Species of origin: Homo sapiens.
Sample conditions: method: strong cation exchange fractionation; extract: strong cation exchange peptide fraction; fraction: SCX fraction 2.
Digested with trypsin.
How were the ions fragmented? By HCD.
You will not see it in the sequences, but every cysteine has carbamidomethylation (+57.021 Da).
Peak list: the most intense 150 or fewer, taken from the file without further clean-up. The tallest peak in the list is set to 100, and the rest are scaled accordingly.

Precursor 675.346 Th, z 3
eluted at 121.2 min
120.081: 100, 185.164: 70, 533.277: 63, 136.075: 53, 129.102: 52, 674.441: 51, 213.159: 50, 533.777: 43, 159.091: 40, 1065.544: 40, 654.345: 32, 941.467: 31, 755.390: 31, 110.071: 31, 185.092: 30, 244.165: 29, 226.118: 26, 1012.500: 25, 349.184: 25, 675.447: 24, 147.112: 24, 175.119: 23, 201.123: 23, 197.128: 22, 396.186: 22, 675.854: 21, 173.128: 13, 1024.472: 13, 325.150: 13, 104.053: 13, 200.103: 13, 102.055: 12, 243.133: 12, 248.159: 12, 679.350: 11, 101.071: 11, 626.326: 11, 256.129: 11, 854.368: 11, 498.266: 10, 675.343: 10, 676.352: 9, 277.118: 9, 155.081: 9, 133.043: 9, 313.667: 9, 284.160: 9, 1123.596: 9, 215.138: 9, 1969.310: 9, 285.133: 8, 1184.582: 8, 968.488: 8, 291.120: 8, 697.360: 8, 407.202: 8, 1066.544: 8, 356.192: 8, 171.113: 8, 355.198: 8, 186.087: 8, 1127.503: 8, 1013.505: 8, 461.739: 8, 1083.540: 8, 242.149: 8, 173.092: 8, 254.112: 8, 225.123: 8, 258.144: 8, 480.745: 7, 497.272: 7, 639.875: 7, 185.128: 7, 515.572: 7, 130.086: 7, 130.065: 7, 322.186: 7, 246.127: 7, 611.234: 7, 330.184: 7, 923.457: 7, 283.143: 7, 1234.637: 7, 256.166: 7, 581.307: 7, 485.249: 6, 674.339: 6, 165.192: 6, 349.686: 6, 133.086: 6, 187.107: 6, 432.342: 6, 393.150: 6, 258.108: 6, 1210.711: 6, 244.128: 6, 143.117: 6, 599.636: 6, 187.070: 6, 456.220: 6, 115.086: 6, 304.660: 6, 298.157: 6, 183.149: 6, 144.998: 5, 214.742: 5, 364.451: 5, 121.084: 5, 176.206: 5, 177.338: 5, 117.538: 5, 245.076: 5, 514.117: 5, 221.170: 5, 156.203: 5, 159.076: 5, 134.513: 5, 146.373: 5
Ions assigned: 147.112: y1, 248.159: y2, 654.345: y6, 755.390: y7, 941.467: y8, 1012.500: y9, 1083.540: y10, 1184.582: y11, 200.103: b2, 626.326: b8, 697.360: b9, 129.102: y1-H2O, 130.086: y1-NH3, 533.277: y10-H2O++, 254.112: b3-NH3, 325.150: b4-NH3, 396.186: b5-NH3, 679.350: b9-H2O, 923.457: b12-NH3, 101.071: a1, 226.118: int(AAT-H2O), 244.128: int(AAT), 120.081: imm. F, 159.091: imm. W, 121.084: imm. F isotope, 533.777: y10-H2O++ isotope, 1013.505: y9 isotope
Peptide call: QAAAAAAAAAATAAWTGTTFTK selected as M+1
Assignment confidence: high
Modified residues: none | Formula: C89H139N25O29 | Calculated monoisotopic mass: 2022.0171 Da | Intensity explained: 37% | From protein: Zinc finger RNA-binding protein (ZFR, Q96KR1) | Species: Homo sapiens | Observed mass: 2023.016 Da (M+1 peak)